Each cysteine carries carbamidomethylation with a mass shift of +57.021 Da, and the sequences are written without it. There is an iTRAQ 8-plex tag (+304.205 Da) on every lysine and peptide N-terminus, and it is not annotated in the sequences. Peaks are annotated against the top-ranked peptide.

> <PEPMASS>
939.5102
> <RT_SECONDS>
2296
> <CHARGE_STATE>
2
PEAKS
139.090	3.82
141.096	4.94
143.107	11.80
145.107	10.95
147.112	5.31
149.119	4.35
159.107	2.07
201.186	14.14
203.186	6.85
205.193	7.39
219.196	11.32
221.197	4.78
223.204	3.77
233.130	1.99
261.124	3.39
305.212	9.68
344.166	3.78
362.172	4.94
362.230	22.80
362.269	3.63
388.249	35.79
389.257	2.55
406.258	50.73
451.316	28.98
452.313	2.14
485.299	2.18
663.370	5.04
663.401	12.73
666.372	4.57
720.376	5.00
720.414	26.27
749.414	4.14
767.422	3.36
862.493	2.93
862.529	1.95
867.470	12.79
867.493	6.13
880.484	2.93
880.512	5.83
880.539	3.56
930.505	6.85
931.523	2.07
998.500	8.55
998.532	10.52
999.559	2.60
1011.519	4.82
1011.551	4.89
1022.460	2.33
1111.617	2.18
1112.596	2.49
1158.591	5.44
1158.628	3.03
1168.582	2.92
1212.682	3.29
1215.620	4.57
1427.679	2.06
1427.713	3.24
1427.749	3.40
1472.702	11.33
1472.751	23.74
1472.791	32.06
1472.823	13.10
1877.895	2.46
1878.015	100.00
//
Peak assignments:
cleaved tag: 305.212
int PYT: 362.172
b1: 406.258
y1: 451.316
b2-H2O: 485.299
y3: 663.401
b3: 666.372
y4: 720.414
b4-H2O: 749.414
b4: 767.422
b5-H2O: 862.493
y5: 867.493
b5: 880.512
precursor-H2O^2+: 930.505
y6: 998.532
b6: 1011.551
y7: 1111.617
b7: 1158.628
y8: 1212.682
b8: 1215.620
b10: 1427.713
y10: 1472.791
Assignment: TPYTIMFGPDK, secure, 99%
Calculated mass: 1877.0218 Da
Precursor mass error: -8.5 ppm
Backbone bonds with an ion: 8 of 10
Order not fixed by the main ion series: P2-Y3, P9-D10

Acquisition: The sample comes from Felis catus. Conditions of this sample: time: 7 days post-infection. Proteolysis: trypsin. What were the spectra measured on? TripleTOF 5600.